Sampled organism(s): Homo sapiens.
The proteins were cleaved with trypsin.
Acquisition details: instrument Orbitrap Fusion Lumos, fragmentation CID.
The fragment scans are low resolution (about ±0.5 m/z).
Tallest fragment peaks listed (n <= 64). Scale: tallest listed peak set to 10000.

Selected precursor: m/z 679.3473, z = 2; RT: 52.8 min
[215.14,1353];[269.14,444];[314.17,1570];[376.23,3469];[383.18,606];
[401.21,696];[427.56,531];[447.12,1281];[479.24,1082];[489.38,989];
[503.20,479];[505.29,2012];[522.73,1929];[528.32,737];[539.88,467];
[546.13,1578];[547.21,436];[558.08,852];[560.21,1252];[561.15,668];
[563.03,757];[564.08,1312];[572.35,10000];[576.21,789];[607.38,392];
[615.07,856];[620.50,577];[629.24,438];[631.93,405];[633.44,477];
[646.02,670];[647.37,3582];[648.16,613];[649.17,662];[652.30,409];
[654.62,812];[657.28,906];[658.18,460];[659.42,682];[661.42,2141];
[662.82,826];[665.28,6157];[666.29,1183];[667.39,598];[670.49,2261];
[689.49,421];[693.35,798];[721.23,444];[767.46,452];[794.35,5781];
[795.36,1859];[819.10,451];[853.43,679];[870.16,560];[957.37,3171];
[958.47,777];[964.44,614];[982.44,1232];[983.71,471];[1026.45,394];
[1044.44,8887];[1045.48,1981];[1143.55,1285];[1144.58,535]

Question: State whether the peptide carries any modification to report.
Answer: Yes, it bears carbamidomethylation on C7 and a TMT 6/10/11-plex tag on K9.

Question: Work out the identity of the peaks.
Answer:
376.23,y(1) +K[TMT6plex]
505.29,y(2) +E
665.28,y(3) +C[Carbamidomethyl]
794.35,y(4) +E
957.37,y(5) +Y
479.24,y(5)(2+)
1044.44,y(6) +S
522.73,y(6)(2+)
1143.55,y(7) +V
572.35,y(7)(2+)
215.14,b(2) +TL
314.17,b(3) +V
401.21,b(4) +S
693.35,b(6) +YE
853.43,b(7) +C[Carbamidomethyl]
982.44,b(8) +E
1026.45,y(6)-H2O
383.18,b(4)-H2O
964.44,b(8)-H2O
670.49,precursor-H2O(2+)
666.29,y(3) iso1
795.36,y(4) iso1
958.47,y(5) iso1
1045.48,y(6) iso1
1144.58,y(7) iso1

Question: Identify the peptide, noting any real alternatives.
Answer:
1. TLVSYEC[Carbamidomethyl]EK[TMT6plex]: 99%

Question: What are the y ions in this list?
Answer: y1, y2, y3, y4, y5, y6 and y7.

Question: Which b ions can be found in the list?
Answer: b2, b3, b4, b6, b7 and b8.

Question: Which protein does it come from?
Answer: Putative nucleotidyltransferase MAB21L1 (MAB21L1, Q13394), residues 276 to 284.

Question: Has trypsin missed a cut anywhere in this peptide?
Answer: Missed cleavages: none.